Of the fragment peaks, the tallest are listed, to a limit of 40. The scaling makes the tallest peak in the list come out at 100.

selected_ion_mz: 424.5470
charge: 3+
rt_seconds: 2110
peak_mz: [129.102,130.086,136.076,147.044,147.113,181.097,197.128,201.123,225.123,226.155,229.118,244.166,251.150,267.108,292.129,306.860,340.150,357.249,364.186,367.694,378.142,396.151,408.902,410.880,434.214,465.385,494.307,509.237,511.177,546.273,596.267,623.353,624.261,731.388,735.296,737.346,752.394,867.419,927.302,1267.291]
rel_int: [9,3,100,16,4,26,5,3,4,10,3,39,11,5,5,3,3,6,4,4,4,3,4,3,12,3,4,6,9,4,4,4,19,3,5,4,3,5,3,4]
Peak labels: y1 +K 147.113 | y2 +P 244.166 | y3 +L 357.249 | y4 +H 494.307 | y5 +E 623.353 | y6 +E 752.394 | y7 +D 867.419 | y7 2+ 434.214 | b2 +YQ 292.129 | y1-H2O 129.102 | y1-NH3 130.086 | y2-H2O 226.155 | y6-H2O 2+ 367.694 | y9-NH3 2+ 546.273 | internal LD-CO 201.123 | internal LD 229.118 | internal HL 251.150 | internal EH 267.108 | internal EEH-H2O 378.142 | internal EEH 396.151 | internal EEHL 509.237 | internal DEEH 511.177 | immonium Y 136.076
Sequence: YQLDEEHLPK
Probability correct: 0.99
Chemical formula: C57H86N14O19
Theoretical neutral mass: 1270.6194 Da
Precursor error: -0.2 ppm
Bond coverage: 8 of 9
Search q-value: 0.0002
Protein's organism: Candidatus Thiodictyon
Neutral mass: 1270.619 Da
Order not shown by the fragments: Y1-Q2

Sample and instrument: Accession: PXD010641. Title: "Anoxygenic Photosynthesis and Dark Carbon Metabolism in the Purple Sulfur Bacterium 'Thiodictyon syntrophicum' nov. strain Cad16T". In terms of species, the sample is from Candidatus Thiodictyon syntrophicum str. Cad16. Experimental condition: strain: Cad16T; genome: GCA_002813775.1; material: cells from in situ dialysis bag culture; medium: autotrophic Pfennig's medium II; setting: Lake Cadagno chemocline, in situ. Proteolysis was carried out with trypsin. Spectra were recorded on Q Exactive using HCD fragmentation.